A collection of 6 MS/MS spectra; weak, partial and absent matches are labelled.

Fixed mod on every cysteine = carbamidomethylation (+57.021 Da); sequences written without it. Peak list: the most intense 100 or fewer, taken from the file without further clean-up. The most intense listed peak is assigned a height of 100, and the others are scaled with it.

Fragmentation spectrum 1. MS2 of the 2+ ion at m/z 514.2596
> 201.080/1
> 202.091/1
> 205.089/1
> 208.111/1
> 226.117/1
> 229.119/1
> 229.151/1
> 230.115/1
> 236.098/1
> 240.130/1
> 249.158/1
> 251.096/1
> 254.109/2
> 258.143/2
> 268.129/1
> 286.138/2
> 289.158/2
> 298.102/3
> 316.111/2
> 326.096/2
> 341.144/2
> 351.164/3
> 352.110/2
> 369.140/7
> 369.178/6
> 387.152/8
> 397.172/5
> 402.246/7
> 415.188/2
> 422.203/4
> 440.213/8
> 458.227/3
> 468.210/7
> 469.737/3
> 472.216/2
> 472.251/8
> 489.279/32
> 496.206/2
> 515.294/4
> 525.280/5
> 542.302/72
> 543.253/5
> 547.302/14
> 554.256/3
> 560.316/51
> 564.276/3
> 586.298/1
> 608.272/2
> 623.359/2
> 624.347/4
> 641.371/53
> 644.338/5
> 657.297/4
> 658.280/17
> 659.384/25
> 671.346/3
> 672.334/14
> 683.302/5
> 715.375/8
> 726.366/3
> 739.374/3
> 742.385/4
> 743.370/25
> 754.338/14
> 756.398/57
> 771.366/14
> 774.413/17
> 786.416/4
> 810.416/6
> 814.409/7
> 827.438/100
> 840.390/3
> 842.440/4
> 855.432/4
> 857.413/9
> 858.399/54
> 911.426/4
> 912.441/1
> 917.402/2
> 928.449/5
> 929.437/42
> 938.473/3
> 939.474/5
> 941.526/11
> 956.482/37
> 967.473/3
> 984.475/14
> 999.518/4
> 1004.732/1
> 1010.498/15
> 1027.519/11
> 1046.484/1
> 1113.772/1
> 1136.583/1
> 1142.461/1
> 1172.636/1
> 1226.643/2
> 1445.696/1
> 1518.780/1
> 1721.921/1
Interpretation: none found
Neutral mass: 1026.505 Da

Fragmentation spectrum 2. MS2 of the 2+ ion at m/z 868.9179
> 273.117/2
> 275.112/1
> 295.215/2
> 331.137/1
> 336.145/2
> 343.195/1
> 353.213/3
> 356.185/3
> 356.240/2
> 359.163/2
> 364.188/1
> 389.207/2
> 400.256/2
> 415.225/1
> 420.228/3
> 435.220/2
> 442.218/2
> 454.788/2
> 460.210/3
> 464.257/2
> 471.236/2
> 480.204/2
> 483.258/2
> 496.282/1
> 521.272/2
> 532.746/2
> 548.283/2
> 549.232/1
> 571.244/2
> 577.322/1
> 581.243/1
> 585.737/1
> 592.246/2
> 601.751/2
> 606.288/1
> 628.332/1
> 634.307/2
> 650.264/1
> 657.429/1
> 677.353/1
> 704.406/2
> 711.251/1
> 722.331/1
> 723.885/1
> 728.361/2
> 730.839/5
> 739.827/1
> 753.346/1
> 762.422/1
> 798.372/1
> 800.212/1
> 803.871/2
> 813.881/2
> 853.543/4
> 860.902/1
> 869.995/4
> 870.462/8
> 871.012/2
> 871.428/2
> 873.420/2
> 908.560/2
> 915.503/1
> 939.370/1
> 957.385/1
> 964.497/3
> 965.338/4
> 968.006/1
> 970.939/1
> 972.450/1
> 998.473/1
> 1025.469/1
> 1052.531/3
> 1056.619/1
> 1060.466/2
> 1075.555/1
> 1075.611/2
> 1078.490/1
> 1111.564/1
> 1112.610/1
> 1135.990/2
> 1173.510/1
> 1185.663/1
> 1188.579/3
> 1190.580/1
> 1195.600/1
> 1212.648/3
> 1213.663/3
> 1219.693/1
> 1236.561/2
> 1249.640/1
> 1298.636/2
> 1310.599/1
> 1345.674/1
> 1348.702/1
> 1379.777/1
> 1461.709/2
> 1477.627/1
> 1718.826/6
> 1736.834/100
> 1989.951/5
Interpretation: LYSNAYLNDLAGCIK with a sodium ion in place of a proton (+21.982 Da); the site is not settled
How sure: possible
Neutral mass: 1735.821 Da
Annotated peaks:
364.188	b3
420.228	y3
460.210	b4-H2O
548.283	y5
722.331	y13-NH3++
730.839	y13++
798.372	y7
803.871	y14-NH3++
1188.579	y10
1477.627	b13
1736.834	prec

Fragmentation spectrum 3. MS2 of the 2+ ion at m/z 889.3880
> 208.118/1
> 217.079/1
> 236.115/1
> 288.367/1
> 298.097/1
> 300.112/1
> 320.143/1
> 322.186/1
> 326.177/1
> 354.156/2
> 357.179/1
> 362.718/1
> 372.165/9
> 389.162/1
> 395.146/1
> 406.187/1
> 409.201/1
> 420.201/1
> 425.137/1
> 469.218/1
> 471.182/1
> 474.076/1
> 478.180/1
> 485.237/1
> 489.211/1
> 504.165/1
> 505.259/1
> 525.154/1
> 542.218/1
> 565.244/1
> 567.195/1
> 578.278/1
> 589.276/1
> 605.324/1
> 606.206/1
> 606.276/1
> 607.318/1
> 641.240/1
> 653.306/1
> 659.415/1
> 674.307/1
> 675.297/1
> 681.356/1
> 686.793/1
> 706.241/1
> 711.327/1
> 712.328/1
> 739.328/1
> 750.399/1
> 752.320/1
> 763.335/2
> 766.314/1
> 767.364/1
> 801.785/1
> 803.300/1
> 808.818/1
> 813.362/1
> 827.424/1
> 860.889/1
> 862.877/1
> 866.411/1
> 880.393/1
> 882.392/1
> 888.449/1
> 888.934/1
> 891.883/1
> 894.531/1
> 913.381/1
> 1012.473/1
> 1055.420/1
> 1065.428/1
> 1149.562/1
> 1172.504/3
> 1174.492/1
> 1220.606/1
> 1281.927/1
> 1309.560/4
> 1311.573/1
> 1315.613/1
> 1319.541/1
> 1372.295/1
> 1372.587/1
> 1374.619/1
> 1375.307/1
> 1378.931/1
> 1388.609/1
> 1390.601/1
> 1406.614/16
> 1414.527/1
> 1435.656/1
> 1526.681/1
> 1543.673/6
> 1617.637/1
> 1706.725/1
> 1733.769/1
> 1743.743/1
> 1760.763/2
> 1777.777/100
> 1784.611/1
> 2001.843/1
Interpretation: AYHPHCFTCVVCAR
How sure: probable
Cleavages seen: 9 of 13; From protein: Zyxin (ZYX, Q15942); Location: 462-475; Organism: Homo sapiens; Neutral mass: 1776.761 Da
Annotated peaks:
354.156	b3-H2O
372.165	b3
389.162	y3-NH3
406.187	y3
469.218	b4
505.259	y4
542.218	int(PHCF)
606.276	b5
763.335	y12-H2O++
766.314	b6
803.300	int(PHCFTC)
880.393	prec-H2O++
913.381	b7
1012.473	y8
1172.504	y9
1309.560	y10
1372.587	b11
1388.609	y11-H2O
1406.614	y11
1543.673	y12
1706.725	y13
1777.777	prec

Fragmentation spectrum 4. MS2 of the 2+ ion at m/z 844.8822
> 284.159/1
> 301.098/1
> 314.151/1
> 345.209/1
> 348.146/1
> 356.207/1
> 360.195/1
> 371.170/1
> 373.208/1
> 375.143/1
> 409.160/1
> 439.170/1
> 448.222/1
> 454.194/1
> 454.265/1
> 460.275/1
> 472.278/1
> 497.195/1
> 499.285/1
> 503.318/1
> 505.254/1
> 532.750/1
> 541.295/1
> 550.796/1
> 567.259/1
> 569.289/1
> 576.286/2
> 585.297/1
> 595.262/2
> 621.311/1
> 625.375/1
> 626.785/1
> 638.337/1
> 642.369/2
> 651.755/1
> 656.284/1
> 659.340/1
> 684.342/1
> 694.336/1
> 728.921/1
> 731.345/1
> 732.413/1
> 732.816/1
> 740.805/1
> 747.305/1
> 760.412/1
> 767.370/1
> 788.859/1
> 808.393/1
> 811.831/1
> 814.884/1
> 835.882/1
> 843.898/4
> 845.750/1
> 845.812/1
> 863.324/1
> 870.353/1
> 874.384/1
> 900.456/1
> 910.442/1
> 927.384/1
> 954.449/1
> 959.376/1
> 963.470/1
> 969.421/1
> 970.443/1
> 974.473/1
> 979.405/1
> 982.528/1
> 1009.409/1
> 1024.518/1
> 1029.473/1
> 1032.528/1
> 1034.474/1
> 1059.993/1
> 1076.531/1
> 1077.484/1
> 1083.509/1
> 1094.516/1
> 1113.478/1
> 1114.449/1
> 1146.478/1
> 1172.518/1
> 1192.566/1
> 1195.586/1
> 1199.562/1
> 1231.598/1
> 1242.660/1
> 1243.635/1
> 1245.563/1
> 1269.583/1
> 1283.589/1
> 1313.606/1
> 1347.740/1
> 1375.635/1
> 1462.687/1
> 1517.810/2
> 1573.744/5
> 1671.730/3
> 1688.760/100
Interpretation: DWHGVPGQVDAAMAGR with a sodium ion in place of a proton (+21.982 Da) (unlocalised)
How sure: possible
Neutral mass: 1687.750 Da
Annotated peaks:
439.170	b3
505.254	y5
576.286	y6
595.262	b5
694.336	y14++
835.882	prec-H2O++
1077.484	y11-NH3
1094.516	y11
1113.478	b10
1573.744	y15
1688.760	prec

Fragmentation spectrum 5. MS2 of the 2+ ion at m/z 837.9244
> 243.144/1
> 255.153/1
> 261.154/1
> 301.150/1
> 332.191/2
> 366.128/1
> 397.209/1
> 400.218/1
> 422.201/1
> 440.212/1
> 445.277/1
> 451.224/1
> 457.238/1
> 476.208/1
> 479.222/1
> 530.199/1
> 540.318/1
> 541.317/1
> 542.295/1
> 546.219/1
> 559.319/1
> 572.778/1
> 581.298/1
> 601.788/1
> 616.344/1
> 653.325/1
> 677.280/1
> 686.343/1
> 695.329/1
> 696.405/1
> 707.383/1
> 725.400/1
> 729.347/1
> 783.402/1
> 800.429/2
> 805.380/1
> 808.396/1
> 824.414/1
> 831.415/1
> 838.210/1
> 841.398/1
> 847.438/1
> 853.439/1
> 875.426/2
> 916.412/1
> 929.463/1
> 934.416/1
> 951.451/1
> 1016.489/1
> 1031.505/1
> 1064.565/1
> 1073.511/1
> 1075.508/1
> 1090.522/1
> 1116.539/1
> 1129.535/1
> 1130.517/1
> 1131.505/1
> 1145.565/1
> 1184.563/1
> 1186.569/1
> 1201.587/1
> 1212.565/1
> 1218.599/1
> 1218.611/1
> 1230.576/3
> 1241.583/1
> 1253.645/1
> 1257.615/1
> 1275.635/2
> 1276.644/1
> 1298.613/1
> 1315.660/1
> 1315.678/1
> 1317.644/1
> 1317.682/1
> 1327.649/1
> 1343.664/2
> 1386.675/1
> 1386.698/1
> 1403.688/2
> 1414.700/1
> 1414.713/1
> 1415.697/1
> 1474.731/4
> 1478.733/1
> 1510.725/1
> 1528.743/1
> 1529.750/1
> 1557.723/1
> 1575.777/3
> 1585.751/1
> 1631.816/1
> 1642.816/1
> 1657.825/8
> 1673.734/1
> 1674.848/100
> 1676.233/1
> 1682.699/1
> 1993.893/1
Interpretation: VTAQGPGLEPSGNIANK with a sodium ion in place of a proton (+21.982 Da) (unlocalised)
How sure: probable
From protein: Filamin-A (FLNA, P21333); Location: 384-400; Organism: Homo sapiens; Neutral mass: 1673.834 Da
Annotated peaks:
243.144	y2-H2O
261.154	y2
301.150	int(TAQ)
332.191	y3
400.218	b4
440.212	b5-NH3
445.277	y4
457.238	b5
542.295	y5-NH3
559.319	y5
616.344	y6
686.343	y7-NH3
729.347	y15-NH3++
783.402	y8-NH3
800.429	y8
875.426	b9
951.451	y9
1116.539	b12
1201.587	y12-NH3
1212.565	b13-H2O
1218.611	y12
1230.576	b13
1257.615	y13-H2O
1275.635	y13
1276.644	y13 isotope
1315.660	a14
1343.664	b14
1386.675	y14-NH3
1386.698	a15
1403.688	y14
1414.700	b15
1415.697	b15 isotope
1474.731	y15
1510.725	b16-H2O
1528.743	b16
1529.750	b16 isotope
1575.777	y16
1674.848	prec

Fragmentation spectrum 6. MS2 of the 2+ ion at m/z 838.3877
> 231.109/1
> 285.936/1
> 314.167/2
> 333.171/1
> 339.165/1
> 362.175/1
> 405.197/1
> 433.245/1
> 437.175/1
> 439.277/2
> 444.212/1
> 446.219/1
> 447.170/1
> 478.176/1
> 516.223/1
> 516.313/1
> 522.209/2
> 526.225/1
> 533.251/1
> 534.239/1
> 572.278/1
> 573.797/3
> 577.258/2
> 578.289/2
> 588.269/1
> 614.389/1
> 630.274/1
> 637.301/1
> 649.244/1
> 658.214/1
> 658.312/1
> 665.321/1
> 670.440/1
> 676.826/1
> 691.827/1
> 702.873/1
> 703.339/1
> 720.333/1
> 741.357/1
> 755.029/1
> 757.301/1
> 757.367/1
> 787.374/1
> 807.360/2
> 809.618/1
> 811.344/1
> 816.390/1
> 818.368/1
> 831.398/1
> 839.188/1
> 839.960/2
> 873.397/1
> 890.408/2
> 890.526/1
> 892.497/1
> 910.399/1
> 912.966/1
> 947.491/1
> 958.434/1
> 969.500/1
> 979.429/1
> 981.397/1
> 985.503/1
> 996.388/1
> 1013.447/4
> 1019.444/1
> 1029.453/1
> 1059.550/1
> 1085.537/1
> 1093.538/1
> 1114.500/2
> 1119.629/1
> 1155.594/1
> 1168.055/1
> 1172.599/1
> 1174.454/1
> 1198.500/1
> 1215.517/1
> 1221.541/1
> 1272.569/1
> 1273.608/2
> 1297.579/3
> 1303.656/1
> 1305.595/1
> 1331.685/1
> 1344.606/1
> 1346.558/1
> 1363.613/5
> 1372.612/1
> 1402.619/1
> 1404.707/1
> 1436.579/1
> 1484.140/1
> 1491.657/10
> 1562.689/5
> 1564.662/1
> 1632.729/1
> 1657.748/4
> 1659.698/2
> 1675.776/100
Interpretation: IAEFTTNLTEEEEK plus a sodium ion in place of a proton (+21.982 Da), site not determined
How sure: possible
Neutral mass: 1674.761 Da
Annotated peaks:
314.167	b3
405.197	y3
516.223	y4-H2O
534.239	y4
1013.447	y8
1114.500	y9
1198.500	y10-NH3
1215.517	y10
1344.606	y11-H2O
1491.657	y12
1562.689	y13
1675.776	prec

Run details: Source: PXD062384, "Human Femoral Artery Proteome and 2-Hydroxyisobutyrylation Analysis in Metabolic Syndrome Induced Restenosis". The sample material stems from Homo sapiens. The study examines how metabolic syndrome relates to restenosis after stenting in peripheral arterial disease, profiling the proteome and lysine 2-hydroxyisobutyrylation (Khib) in human femoral artery tissue. Whole-proteome and Khib-modified peptide analyses were performed on restenotic vessels from patients with and without metabolic syndrome. Tissue ground in liquid nitrogen, lysed in Triton X-100 buffer with protease inhibitors, acetone precipitated, trypsin digested, reduced and alkylated, desalted on Strata X SPE; Khib peptide enrichment for the modification analysis; timsTOF Pro LC-MS/MS. Peptides were produced with trypsin as the protease. The instrument was timsTOF Pro. Where isotope peaks gave a fragment's charge, it was converted to its singly charged m/z.